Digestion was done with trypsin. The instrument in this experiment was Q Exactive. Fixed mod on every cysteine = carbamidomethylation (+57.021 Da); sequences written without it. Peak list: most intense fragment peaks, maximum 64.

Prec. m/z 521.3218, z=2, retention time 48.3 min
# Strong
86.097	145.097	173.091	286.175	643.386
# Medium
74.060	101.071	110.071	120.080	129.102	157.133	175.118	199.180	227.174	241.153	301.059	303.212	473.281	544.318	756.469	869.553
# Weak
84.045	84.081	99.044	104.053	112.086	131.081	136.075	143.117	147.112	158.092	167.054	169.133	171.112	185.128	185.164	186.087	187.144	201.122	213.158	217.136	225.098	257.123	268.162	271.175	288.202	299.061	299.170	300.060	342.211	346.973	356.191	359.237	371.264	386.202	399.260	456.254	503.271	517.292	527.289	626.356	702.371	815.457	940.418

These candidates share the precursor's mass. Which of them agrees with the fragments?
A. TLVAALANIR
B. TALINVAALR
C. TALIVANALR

Answer: C
b and y ions matched to peaks: 3 for A, 9 for B and 11 for C.

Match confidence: secure
Peaks accounted for:
a1 74.06
imm(L/I) 86.10
imm(R-NH3) 112.09
internal-VA-CO 143.12
a2 145.10
internal-AL-CO 157.13
y1-NH3 158.09
internal-VA 171.11
b2 173.09
y1 175.12
internal-AL 185.13
internal-IV-CO 185.16
internal-AN 186.09
internal-LI-CO 199.18
internal-IV 213.16
internal-LI 227.17
internal-ANA 257.12
b3-H2O 268.16
y2-NH3 271.18
b3 286.18
y2 288.20
internal-NAL 299.17
y3-NH3 342.21
internal-VANA 356.19
y3 359.24
a4 371.26
b4 399.26
y4-NH3 456.25
y4 473.28
y5-NH3 527.29
y5 544.32
y6-NH3 626.36
y6 643.39
y7 756.47
y8 869.55